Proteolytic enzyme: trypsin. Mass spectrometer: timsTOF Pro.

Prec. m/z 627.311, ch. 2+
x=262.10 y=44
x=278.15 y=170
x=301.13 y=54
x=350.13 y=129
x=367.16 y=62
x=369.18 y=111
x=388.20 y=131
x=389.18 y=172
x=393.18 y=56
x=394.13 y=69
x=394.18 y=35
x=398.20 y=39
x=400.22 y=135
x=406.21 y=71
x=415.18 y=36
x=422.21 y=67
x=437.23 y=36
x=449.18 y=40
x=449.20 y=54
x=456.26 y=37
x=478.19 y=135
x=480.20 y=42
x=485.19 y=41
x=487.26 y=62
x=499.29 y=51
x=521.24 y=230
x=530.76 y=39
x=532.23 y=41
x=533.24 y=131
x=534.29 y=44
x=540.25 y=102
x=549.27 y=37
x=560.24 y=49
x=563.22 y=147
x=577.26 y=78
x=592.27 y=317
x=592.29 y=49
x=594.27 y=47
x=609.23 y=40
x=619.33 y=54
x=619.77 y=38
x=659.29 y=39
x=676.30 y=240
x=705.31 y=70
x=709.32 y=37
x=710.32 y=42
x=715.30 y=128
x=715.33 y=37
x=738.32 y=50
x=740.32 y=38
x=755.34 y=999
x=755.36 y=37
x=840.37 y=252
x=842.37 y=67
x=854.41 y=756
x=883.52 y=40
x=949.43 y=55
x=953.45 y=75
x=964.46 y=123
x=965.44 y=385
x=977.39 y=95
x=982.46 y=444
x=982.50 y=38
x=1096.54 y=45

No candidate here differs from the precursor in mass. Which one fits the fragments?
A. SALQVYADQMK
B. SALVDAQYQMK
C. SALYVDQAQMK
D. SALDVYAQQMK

Choose A, SALQVYADQMK.

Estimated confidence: 0.99
Fragment ions: 278.15 y2+ +MK, 406.21 y3+ +Q, 521.24 y4+ +D, 592.27 y5+ +A, 755.34 y6+ +Y, 854.41 y7+ +V, 982.46 y8+ +Q, 400.22 b4+, 499.29 b5+ +V, 388.20 y3-H2O+, 389.18 y3-NH3+, 738.32 y6-NH3+, 964.46 y8-H2O+, 965.44 y8-NH3+, 350.13 int. YAD, 449.20 int. VYAD
Probably co-isolated: GDEIYHFDMK (2+, m/z 627.78): 393.18 y3+, 415.18 b4+, 540.25 y4+, 715.30 b6+, 840.37 y6+, 953.45 y7+, 977.39 b8+